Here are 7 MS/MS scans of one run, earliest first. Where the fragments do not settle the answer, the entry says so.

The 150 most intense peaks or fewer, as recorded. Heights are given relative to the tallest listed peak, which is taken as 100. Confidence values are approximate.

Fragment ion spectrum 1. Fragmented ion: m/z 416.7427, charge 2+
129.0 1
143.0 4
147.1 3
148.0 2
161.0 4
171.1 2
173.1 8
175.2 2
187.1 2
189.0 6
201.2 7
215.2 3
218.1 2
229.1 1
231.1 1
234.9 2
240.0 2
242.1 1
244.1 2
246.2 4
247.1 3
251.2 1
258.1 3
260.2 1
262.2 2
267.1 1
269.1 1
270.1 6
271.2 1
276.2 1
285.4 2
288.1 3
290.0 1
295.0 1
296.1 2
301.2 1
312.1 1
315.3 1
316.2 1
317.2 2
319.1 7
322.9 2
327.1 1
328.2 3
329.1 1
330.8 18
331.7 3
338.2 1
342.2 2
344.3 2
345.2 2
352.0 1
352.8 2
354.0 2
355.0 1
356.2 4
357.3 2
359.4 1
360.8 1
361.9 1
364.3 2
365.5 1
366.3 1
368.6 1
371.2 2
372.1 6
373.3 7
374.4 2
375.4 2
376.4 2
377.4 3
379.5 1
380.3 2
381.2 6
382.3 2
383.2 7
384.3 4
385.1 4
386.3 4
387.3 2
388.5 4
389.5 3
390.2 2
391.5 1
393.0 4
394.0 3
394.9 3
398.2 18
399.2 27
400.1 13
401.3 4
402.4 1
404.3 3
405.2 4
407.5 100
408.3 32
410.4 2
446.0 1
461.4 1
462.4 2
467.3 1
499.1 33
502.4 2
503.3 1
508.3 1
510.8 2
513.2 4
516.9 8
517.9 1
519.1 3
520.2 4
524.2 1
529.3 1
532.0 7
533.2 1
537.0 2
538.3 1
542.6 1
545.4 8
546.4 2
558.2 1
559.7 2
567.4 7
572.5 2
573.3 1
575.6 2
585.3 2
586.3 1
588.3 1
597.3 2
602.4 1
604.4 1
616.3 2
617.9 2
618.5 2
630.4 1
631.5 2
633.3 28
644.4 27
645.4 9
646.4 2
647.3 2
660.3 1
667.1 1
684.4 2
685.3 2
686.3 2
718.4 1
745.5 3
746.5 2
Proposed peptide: STVEVVAK - 70%
What each peak is: 147.1 y1, 161.0 a2, 171.1 b2-H2O, 189.0 b2, 218.1 y2, 270.1 b3-H2O, 288.1 b3, 398.2 y4-H2O, 399.2 b4-H2O or y4-NH3, 407.5 p-H2O(2+), 545.4 y5, 546.4 y5 13C, 644.4 y6, 645.4 y6 13C, 745.5 y7, 746.5 y7 13C

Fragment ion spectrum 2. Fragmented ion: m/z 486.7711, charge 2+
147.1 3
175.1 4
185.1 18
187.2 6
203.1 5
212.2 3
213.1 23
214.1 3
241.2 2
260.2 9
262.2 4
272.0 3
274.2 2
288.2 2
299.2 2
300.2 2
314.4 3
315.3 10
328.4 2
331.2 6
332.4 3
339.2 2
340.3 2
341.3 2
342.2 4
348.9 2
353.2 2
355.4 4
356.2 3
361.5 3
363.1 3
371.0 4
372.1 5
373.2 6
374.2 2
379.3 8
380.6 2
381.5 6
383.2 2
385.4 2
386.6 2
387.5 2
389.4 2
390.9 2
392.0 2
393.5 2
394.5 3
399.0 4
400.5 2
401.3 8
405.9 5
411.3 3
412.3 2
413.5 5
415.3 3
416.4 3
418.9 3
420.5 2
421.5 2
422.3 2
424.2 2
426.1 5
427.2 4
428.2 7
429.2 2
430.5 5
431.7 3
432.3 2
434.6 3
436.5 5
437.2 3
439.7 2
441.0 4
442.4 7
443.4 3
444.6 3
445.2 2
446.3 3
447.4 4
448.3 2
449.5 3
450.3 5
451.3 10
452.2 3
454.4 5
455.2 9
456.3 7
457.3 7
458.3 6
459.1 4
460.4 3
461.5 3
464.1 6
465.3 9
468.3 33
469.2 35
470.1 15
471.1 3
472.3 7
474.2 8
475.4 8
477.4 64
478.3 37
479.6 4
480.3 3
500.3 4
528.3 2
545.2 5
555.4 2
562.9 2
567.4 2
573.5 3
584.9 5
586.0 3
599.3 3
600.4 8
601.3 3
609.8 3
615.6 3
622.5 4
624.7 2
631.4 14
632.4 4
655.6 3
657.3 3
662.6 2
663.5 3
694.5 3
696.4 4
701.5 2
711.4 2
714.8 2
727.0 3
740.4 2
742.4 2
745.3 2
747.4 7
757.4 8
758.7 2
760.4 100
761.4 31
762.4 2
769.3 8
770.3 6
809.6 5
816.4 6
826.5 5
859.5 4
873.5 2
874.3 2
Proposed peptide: IVEGNEAIK - 95%
Mods: none
Calculated monoisotopic mass: 971.5288 Da
Mass error: -1.1 ppm
What each peak is: 147.1 y1, 185.1 a2, 213.1 b2, 260.2 y2, 331.2 y3, 342.2 b3, 477.4 p-H2O(2+), 631.4 y6, 632.4 y6 13C, 760.4 y7, 761.4 y7 13C, 826.5 b8

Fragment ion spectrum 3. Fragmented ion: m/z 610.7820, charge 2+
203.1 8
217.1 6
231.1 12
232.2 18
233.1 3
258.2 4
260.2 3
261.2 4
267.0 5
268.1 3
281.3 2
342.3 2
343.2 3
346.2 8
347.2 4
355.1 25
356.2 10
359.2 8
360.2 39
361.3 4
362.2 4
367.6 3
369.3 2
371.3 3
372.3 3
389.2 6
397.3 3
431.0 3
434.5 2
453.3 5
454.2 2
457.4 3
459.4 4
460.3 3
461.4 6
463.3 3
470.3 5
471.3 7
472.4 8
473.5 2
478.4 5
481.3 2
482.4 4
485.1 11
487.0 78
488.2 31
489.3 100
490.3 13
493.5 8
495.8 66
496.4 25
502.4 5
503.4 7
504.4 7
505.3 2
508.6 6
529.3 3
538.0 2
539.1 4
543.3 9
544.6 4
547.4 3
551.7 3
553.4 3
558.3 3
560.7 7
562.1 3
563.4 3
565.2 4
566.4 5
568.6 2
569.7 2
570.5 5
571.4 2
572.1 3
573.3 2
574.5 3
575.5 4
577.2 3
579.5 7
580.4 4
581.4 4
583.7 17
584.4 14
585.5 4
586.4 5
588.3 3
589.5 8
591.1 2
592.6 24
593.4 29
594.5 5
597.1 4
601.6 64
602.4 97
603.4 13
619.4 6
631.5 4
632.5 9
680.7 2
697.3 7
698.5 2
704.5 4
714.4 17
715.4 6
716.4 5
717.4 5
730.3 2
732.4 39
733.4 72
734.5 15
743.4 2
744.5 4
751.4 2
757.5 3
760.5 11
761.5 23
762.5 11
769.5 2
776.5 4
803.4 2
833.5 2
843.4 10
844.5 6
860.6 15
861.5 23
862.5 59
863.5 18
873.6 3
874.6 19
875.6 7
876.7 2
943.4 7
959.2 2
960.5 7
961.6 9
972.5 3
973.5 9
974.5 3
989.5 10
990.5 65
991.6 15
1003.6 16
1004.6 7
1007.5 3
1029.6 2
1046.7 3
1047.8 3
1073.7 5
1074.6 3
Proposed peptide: M(ox)INEDNNNLK - 40%
What each peak is: 260.2 y2, 261.2 b2, 601.6 p-H2O(2+), 602.4 y5, 603.4 y5 13C, 619.4 b5, 733.4 b6, 734.5 b6 13C, 960.5 y8, 961.6 b8

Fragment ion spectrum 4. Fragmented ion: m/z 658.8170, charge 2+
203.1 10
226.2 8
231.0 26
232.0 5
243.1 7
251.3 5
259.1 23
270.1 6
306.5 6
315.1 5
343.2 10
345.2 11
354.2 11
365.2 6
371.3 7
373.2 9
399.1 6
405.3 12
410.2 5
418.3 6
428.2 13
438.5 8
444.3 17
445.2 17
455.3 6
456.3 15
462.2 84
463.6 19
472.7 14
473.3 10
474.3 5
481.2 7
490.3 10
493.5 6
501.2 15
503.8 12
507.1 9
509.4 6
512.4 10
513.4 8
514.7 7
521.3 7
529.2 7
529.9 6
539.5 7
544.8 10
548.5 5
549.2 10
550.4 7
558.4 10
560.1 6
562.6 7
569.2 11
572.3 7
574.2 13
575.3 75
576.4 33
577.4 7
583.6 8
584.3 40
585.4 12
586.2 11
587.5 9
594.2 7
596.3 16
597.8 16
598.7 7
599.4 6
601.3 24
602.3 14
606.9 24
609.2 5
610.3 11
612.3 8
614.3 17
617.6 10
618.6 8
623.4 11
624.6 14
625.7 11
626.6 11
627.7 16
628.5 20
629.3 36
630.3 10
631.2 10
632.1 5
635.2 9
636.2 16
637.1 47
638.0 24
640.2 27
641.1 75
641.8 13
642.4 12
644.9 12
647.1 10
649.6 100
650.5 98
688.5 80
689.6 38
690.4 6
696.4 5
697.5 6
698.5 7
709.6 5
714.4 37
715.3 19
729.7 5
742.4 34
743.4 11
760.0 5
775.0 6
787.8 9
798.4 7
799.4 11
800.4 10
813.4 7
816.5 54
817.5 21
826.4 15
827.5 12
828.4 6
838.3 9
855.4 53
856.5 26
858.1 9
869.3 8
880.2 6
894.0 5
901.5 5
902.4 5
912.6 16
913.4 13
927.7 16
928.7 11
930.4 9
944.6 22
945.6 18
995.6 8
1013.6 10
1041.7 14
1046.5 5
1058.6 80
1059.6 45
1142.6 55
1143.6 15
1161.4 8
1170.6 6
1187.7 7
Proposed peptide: unassigned

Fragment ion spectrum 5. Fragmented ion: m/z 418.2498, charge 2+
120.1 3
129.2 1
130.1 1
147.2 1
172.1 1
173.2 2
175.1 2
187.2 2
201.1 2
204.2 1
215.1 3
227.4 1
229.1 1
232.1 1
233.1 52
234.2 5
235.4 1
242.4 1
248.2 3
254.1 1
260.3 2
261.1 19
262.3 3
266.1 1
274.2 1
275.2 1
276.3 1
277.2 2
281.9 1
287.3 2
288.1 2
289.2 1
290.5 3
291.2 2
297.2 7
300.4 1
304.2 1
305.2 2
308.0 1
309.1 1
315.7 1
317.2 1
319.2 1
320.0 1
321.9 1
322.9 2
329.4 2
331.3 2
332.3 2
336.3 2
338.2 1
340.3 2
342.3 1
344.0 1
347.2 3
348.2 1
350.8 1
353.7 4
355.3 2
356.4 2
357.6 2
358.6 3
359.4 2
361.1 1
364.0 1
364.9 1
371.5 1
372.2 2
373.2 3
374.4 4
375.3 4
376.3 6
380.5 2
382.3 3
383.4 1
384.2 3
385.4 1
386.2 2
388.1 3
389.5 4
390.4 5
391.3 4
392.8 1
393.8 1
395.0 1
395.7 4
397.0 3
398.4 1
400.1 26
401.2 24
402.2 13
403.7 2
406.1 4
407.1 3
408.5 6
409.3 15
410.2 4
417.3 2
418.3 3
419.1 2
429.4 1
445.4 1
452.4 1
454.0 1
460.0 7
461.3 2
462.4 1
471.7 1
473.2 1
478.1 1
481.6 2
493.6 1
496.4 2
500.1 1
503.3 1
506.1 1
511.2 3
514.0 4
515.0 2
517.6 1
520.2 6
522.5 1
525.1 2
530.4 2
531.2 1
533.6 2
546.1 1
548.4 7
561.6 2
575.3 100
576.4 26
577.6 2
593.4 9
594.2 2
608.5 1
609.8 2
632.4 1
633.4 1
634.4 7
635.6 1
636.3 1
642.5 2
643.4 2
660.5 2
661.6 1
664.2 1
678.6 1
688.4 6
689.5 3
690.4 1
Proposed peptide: FIDISLK - 80%; FLDLSLK - 5%
The sequence fits with Ile and with Leu.
What each peak is, taking the likeliest candidate: 233.1 a2, 261.1 b2, 347.2 y3, 376.3 b3, 409.3 p-H2O(2+), 575.3 y5, 688.4 y6

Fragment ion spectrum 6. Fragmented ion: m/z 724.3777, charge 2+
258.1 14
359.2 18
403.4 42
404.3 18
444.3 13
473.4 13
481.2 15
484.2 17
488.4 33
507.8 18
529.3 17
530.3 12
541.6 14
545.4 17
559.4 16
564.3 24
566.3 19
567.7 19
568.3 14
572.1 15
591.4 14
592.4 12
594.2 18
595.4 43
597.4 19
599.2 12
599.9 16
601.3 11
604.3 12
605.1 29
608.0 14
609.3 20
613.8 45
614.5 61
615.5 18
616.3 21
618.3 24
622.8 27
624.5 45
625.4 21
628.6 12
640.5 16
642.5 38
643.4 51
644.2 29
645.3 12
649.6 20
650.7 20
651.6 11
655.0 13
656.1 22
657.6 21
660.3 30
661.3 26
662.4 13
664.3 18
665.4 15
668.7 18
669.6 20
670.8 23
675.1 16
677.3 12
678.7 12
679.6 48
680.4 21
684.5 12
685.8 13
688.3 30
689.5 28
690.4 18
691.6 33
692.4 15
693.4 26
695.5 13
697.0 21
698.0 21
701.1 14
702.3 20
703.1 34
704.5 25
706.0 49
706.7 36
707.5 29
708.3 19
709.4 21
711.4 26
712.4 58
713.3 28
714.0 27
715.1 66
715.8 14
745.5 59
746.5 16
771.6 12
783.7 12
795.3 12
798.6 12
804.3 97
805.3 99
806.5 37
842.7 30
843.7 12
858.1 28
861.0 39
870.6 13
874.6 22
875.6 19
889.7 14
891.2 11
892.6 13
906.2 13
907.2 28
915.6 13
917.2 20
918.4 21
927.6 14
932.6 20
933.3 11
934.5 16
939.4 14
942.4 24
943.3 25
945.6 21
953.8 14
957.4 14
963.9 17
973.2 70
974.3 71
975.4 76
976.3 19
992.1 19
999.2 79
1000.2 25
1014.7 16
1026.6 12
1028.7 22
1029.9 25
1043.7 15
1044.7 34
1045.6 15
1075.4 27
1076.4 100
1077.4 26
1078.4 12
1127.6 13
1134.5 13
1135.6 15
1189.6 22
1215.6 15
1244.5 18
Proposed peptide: no peptide assigned

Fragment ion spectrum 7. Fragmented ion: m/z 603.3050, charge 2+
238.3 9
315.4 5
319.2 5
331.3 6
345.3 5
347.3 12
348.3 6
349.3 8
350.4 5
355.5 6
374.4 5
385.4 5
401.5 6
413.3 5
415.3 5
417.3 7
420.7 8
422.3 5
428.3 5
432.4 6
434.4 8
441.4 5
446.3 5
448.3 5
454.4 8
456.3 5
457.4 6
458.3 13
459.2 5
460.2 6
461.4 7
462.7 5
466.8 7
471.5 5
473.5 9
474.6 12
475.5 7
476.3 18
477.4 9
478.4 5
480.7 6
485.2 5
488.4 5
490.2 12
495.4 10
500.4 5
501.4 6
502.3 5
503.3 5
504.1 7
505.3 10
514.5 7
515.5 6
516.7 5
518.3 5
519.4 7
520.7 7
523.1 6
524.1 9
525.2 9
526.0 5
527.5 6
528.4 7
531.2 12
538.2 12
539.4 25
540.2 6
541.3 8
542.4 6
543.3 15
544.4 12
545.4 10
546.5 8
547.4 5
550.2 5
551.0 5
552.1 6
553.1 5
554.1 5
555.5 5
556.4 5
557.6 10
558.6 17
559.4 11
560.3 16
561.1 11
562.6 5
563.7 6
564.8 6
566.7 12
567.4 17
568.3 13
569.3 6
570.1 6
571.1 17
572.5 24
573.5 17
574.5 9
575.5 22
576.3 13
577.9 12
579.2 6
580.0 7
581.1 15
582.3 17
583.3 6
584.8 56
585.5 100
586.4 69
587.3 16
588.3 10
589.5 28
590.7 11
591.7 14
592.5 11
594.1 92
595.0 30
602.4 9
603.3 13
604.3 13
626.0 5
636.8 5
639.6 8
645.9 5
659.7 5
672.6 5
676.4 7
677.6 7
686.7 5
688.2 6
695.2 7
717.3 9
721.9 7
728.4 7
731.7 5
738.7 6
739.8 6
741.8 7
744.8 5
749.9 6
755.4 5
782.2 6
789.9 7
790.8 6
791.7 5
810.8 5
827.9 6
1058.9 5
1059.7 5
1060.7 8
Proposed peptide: no confident match

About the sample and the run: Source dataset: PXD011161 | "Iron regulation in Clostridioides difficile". The origin of the sample is Clostridioides difficile 050-P50-2011. The protease here was trypsin. The instrument was LTQ Orbitrap Elite, and the fragmentation method was CID. Low-resolution MS/MS; allow 0.5 m/z on fragment masses.